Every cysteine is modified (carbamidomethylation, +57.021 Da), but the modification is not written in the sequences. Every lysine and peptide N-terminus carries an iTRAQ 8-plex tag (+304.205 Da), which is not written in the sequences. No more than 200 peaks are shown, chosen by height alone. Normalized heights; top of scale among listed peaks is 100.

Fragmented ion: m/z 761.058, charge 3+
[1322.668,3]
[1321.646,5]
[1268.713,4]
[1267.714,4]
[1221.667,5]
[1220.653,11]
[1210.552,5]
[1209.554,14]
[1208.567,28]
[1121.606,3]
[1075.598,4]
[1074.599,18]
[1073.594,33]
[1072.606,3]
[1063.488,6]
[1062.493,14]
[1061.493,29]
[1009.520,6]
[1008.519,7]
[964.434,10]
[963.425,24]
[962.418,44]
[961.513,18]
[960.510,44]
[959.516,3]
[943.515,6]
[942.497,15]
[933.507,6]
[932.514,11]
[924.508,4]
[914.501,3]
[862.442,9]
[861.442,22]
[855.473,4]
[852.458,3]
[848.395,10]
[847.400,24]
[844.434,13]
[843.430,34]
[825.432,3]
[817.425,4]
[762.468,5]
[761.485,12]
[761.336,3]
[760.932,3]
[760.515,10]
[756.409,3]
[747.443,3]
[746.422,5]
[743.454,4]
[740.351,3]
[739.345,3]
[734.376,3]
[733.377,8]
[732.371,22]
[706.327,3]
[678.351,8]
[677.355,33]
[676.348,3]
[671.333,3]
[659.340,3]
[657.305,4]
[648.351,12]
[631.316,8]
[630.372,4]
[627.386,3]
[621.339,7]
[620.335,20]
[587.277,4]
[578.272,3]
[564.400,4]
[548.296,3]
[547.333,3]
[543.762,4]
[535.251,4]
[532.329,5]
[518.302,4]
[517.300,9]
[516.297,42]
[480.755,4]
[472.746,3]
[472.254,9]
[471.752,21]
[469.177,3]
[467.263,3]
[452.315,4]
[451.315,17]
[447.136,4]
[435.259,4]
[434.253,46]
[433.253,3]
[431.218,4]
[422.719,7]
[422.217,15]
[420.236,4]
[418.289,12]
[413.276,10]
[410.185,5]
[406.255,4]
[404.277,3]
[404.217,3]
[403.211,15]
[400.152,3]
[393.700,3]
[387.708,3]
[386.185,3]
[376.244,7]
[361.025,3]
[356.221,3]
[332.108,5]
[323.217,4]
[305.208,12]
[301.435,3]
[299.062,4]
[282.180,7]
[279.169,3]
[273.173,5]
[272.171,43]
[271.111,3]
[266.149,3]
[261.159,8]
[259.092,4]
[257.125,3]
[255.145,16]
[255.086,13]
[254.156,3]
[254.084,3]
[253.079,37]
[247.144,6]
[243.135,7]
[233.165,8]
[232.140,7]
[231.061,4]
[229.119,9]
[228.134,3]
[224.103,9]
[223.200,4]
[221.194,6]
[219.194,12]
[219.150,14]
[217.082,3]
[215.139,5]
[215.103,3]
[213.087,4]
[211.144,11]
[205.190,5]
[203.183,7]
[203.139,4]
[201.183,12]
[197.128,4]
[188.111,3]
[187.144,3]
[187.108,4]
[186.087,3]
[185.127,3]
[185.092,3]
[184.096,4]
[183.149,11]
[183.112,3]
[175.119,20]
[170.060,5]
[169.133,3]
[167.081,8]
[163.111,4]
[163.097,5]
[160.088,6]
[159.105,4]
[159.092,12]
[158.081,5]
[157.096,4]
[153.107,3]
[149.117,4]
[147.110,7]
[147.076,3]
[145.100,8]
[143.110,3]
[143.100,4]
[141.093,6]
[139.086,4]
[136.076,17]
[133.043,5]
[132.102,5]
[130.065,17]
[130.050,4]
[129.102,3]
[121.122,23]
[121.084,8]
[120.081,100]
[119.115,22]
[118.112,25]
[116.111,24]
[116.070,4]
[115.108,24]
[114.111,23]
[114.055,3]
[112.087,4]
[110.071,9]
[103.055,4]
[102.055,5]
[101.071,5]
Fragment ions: 175.119 (y(1)); 272.171 (y(2)); 403.211 (y(3)); 516.297 (y(4)); 732.371 (y(6)); 847.400 (y(7)); 962.418 (y(8)); 1061.493 (y(9)); 1208.567 (y(10)); 1321.646 (y(11)); 434.253 (b(1)); 620.335 (b(2)); 677.355 (b(3)); 861.442 (b(5)); 960.510 (b(6)); 1073.594 (b(7)); 1220.653 (b(8)); 255.145 (y(2)-NH3); 386.185 (y(3)-NH3); 659.340 (b(3)-H2O); 843.430 (b(5)-H2O); 942.497 (b(6)-H2O); 932.514 (a(6)); 157.096 (PS-CO internal); 167.081 (PS-H2O internal); 185.092 (PS internal); 187.108 (SV internal); 215.103 (VD internal); 217.082 (DT internal); 219.150 (FV-CO internal); 229.119 (DL internal); 231.061 (DD internal); 233.165 (LF-CO internal); 247.144 (FV internal); 261.159 (LF internal); 332.108 (DDT internal); 447.136 (DDTD internal); 102.055 (imm(E)); 112.087 (imm(R-NH3)); 159.092 (imm(W)); 114.111 (tag reporter); 115.108 (tag reporter); 116.111 (tag reporter); 118.112 (tag reporter); 119.115 (tag reporter); 121.122 (tag reporter); 273.173 (y(2) 13C); 404.217 (y(3) 13C); 435.259 (b(1) 13C); 517.300 (y(4) 13C); 518.302 (y(4) 13C2); 621.339 (b(2) 13C); 733.377 (y(6) 13C); 734.376 (y(6) 13C2); 844.434 (b(5)-H2O 13C); 862.442 (b(5) 13C); 961.513 (b(6) 13C); 963.425 (y(8) 13C); 964.434 (y(8) 13C2); 1062.493 (y(9) 13C); 1063.488 (y(9) 13C2); 1074.599 (b(7) 13C); 1075.598 (b(7) 13C2); 1221.667 (b(8) 13C)
Likeliest peptide: EWGPSVLFVDDTDLMPR (0.99)
Molecular formula: C96[13C]7H157N24[15N]O31S
Theoretical neutral mass: 2280.1403 Da
Explained intensity: 53%
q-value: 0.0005
Protein: Large ribosomal subunit protein uL4m (C7M84_002515, A0A3R7PW00)
Residues: 172-188
Neutral mass: 2280.152 Da
Stretches of unproven order: P4-S5, T12-D13

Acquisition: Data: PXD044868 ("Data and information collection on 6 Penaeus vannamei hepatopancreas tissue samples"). The sample comes from Penaeus vannamei. The sample: material: hepatopancreas; treatment: white spot syndrome virus infection; time: 12 h post infection. The proteins underwent trypsin digestion. The experiment used Q Exactive HF as its mass spectrometer.